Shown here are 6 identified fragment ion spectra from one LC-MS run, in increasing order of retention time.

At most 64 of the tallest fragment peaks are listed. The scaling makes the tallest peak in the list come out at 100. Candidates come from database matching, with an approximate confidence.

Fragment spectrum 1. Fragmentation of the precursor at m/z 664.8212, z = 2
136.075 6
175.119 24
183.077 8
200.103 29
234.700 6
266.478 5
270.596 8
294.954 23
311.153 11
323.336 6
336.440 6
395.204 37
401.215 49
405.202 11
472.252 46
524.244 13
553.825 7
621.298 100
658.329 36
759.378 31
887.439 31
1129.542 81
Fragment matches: 175.119 = y1 +R; 401.215 = y3 +PE; 472.252 = y4 +A; 658.329 = y5 +W; 759.378 = y6 +T; 887.439 = y7 +Q; 1129.542 = y10 +GGQ; 200.103 = b2 +AQ; 183.077 = b2-NH3
Peptide candidates:
1. AQGGQQTWAPER 99%

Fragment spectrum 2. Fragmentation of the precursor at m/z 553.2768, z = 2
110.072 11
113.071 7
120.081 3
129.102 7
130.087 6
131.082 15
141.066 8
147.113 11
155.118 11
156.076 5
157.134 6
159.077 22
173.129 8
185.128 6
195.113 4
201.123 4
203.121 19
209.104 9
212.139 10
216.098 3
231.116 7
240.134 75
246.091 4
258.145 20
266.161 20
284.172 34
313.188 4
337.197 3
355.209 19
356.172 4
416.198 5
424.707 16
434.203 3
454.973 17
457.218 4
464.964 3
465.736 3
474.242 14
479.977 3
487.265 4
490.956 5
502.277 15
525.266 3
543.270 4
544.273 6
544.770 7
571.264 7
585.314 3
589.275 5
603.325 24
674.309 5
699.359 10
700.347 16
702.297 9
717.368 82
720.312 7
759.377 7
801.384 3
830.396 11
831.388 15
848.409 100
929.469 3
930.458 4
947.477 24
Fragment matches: 147.113 = y1 +K; 284.172 = y2 +H; 355.209 = y3 +A; 502.277 = y4 +F; 603.325 = y5 +T; 717.368 = y6 +N; 848.409 = y7 +M; 424.707 = y7++; 947.477 = y8 +V; 474.242 = y8++; 159.077 = b2 +GT; 258.145 = b3 +V; 129.102 = y1-H2O; 130.087 = y1-NH3; 266.161 = y2-H2O; 337.197 = y3-H2O; 585.314 = y5-H2O; 699.359 = y6-H2O; 700.347 = y6-NH3; 830.396 = y7-H2O; 831.388 = y7-NH3; 416.198 = y7-NH3++; 929.469 = y8-H2O; 930.458 = y8-NH3; 141.066 = b2-H2O; 240.134 = b3-H2O; 131.082 = a2; 544.273 = p-H2O++; 173.129 = internal TV-CO; 201.123 = internal TV; 203.121 = internal VM-CO; 209.104 = internal AH; 216.098 = internal NT; 231.116 = internal VM; 246.091 = internal MN; 356.172 = internal FAH; 434.203 = internal NTFA; 457.218 = internal TFAH; 110.072 = imm(H); 120.081 = imm(F); 544.770 = p-H2O++ 13C
Peptide candidates:
1. GTVMNTFAHK 99%

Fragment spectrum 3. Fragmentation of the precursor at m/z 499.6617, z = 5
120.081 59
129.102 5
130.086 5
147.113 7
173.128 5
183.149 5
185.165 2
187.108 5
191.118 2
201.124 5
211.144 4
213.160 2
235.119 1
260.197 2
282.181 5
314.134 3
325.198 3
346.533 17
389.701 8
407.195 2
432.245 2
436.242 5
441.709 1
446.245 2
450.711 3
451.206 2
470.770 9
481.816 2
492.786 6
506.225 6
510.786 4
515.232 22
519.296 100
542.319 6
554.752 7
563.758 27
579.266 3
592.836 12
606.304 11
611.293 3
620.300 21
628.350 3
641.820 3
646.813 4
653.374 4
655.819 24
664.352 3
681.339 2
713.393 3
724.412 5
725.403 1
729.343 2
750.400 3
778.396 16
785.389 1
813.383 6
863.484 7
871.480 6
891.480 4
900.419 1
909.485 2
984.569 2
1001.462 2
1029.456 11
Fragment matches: 147.113 = y1 +K; 260.197 = y2 +I; 713.393 = y8; 470.770 = y10++ +AR; 519.296 = y11++ +P; 346.533 = y11+++; 592.836 = y12++ +F; 628.350 = y13++ +A; 579.266 = b5; 813.383 = b7 +PH; 407.195 = b7++; 900.419 = b8 +S; 450.711 = b8++; 1029.456 = b9 +E; 515.232 = b9++; 563.758 = b10++ +P; 620.300 = b11++ +L; 655.819 = b12++ +A; 129.102 = y1-H2O; 130.086 = y1-NH3; 510.786 = y11-NH3++; 441.709 = b8-H2O++; 506.225 = b9-H2O++; 554.752 = b10-H2O++; 611.293 = b11-H2O++; 646.813 = b12-H2O++; 785.389 = a7; 1001.462 = a9; 183.149 = internal PL-CO; 211.144 = internal PL; 235.119 = internal PH; 282.181 = internal PLA; 314.134 = internal SEP; 325.198 = internal PAR; 120.081 = imm(F)
Peptide candidates:
1. GSFMRPHSEPLAFPARPGGAGNIK 99%

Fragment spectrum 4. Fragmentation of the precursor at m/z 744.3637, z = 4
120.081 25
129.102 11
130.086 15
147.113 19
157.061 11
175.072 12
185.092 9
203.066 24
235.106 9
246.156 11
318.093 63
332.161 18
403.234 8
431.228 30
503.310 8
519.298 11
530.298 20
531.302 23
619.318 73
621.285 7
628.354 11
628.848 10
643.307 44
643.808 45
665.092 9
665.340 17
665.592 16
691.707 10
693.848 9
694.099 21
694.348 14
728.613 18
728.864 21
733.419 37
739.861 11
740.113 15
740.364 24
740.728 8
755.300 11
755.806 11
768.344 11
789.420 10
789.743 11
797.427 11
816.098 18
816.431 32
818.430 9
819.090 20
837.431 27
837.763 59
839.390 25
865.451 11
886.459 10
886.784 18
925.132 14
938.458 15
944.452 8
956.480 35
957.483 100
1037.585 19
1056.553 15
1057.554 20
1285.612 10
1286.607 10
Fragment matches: 147.113 = y1 +K; 1037.585 = y11; 519.298 = y11++; 628.354 = y13++ +AF; 733.419 = y15++ +PL; 789.420 = y22+++; 818.430 = y23+++ +S; 837.431 = y24+++ +G; 886.459 = y25+++ +F; 665.092 = y25++++; 693.848 = y26++++ +D; 203.066 = b2 +SD; 318.093 = b3 +D; 755.300 = b13++; 129.102 = y1-H2O; 130.086 = y1-NH3; 175.072 = a2; 739.861 = p-H2O++++; 740.113 = p-NH3++++; 120.081 = imm(F); 665.340 = y25++++ 13C; 665.592 = y25++++ 13C2; 694.099 = y26++++ 13C; 694.348 = y26++++ 13C2; 740.364 = p-NH3++++ 13C; 755.806 = b13++ 13C; 837.763 = y24+++ 13C
Peptide candidates:
1. SDDFGSFM[Oxidation]RPHSEPLAFPARPGGAGNIK 90%

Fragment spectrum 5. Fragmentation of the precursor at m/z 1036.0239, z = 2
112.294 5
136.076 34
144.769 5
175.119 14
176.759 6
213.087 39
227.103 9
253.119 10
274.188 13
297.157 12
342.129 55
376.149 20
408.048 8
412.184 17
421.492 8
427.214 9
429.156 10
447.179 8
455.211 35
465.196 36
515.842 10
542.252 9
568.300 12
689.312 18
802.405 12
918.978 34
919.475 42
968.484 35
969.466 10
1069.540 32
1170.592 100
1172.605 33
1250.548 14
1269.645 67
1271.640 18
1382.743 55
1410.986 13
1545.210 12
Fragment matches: 175.119 = y1 +R; 274.188 = y2 +V; 968.484 = y8; 1069.540 = y9 +T; 1170.592 = y10 +T; 1269.645 = y11 +V; 1382.743 = y12 +I; 918.978 = y16++; 689.312 = b6; 802.405 = b7 +I; 1172.605 = b11-H2O; 227.103 = internal PE; 342.129 = internal PED; 455.211 = internal PEDI; 568.300 = internal PEDII; 919.475 = y16++ 13C
Peptide candidates:
1. FSPEDIIVTTSNNHIEVR 90%

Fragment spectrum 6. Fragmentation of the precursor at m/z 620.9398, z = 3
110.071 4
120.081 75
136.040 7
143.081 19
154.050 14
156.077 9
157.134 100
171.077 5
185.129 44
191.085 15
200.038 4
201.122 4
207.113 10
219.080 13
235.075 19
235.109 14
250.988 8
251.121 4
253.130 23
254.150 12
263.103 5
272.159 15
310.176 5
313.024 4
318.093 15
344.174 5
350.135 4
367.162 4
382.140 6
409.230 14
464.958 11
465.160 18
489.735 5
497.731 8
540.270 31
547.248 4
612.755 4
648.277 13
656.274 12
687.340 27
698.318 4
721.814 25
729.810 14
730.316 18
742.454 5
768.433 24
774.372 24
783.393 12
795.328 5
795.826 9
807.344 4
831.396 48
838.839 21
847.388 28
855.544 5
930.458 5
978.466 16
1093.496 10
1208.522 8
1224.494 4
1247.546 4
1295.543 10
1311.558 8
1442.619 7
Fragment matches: 156.077 = y1 +H; 253.130 = y2 +P; 409.230 = y3 +R; 540.270 = y4 +M; 687.340 = y5 +F; 344.174 = y5++; 774.372 = y6 +S; 831.396 = y7 +G; 978.466 = y8 +F; 489.735 = y8++; 1093.496 = y9 +D; 547.248 = y9++; 1208.522 = y10 +D; 1295.543 = y11 +S; 648.277 = y11++; 1442.619 = y12 +F; 721.814 = y12++; 795.328 = y13++ +M[Oxidation]; 838.839 = y14++ +S; 185.129 = b2 +AL; 272.159 = b3 +S; 254.150 = b3-H2O; 157.134 = a2; 201.122 = internal LS; 207.113 = internal FS-CO; 235.075 = internal SM[Oxidation]; 235.109 = internal FS; 263.103 = internal DF; 318.093 = internal SDD; 350.135 = internal FSD; 465.160 = internal FSDD; 110.071 = imm(H); 120.081 = imm(F)
Peptide candidates:
1. ALSM[Oxidation]FSDDFGSFMRPH 99%

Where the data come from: Species sampled: Homo sapiens. Fragmentation by HCD.